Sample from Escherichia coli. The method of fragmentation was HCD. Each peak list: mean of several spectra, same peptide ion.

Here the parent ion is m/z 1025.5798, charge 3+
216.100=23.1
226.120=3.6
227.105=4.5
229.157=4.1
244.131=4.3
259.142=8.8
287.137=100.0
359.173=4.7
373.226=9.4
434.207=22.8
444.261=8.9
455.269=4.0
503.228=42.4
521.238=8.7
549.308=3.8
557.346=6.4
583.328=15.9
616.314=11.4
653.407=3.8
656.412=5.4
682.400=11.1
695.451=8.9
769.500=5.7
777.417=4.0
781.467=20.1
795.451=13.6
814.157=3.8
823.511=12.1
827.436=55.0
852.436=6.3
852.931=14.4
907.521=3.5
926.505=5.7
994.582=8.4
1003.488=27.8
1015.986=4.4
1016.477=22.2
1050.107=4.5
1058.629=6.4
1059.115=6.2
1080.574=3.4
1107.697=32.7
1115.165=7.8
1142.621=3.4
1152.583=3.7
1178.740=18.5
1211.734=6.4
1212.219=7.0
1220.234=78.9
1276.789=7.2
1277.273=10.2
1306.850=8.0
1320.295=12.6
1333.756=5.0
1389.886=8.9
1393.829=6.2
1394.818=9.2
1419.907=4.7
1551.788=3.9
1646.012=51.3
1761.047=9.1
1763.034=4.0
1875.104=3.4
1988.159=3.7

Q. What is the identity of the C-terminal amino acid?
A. Arginine (R)

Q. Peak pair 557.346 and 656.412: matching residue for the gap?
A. The gap equals 99.066 and corresponds to valine (V), which has a residue mass of 99.068.

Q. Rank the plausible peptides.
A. TAAF(+44.99)SLPLLQNLDPELKAPQILVLAPTR
Conf.: 99%

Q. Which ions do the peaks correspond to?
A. {"b_3-H2O": 226.120, "b_3": 244.131, "y_2-NH3": 259.142, "y_3": 373.226, "y_4": 444.261, "y_5": 557.346, "y_6": 656.412, "y_7": 769.500, "y_15(2+)": 823.511, "y_18(2+)": 994.582, "y_19-NH3(2+)": 1050.107, "y_19(2+)": 1058.629, "y_19(2+) isotope": 1059.115, "y_10": 1107.697, "y_20(2+)": 1115.165, "y_11": 1178.740, "y_22-NH3(2+)": 1211.734, "y_22-NH3(2+) isotope": 1212.219, "y_22(2+)": 1220.234, "y_23(2+)": 1276.789, "y_23(2+) isotope": 1277.273, "y_12": 1306.850, "y_24(2+)": 1320.295, "y_13": 1419.907, "y_15": 1646.012, "y_16": 1761.047, "y_18": 1988.159}

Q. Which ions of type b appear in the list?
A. b3.

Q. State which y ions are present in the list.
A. y3, y4, y5, y6, y7, y10, y11, y12, y13, y15, y16, y18, y19, y20, y22, y23 and y24.

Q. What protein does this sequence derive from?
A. ATP-dependent RNA helicase DeaD (deaD, P0A9P6), residues 57 to 84.

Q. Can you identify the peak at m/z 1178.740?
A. It is y_11 at m/z 1178.740: the last 11 residues (APQILVLAPTR), charge 1+.